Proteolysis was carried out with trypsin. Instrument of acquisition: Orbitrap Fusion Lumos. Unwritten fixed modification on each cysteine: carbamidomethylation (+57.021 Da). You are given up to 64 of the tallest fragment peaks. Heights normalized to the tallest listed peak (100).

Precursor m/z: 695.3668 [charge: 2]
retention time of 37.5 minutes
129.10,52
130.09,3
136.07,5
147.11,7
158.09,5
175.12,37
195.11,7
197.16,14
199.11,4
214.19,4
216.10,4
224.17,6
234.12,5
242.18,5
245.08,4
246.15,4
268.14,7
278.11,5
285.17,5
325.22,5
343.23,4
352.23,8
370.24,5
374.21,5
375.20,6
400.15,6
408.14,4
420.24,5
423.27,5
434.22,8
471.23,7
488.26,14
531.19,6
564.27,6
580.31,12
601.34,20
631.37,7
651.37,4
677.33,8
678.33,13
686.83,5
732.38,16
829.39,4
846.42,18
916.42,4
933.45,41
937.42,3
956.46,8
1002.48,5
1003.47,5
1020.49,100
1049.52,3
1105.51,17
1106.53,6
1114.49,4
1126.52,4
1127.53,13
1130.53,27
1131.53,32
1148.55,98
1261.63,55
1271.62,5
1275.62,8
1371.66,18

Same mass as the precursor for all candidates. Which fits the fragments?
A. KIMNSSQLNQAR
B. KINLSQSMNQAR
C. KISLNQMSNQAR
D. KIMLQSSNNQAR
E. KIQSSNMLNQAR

Result: E, KIQSSNMLNQAR. Ion types: b and y; matched: 8 for A, 7 for B, 7 for C, 7 for D and 13 for E.

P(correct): 0.99
Peak identities: {"y9": 1020.49, "y10": 1148.55, "y11": 1261.63, "y8": 933.45, "y1": 175.12, "y10-NH3": 1131.53, "y10-H2O": 1130.53, "y5": 601.34, "y7": 846.42, "y6": 732.38, "y4": 488.26, "b3-H2O": 352.23, "y4-NH3": 471.23, "b2-H2O": 224.17, "y1-NH3": 158.09, "y9-NH3": 1003.47, "y3": 374.21, "b3": 370.24, "y9-H2O": 1002.48, "b2": 242.18, "y2": 246.15, "y7-NH3": 829.39, "a2": 214.19, "y8-NH3": 916.42, "internal-QS": 216.10}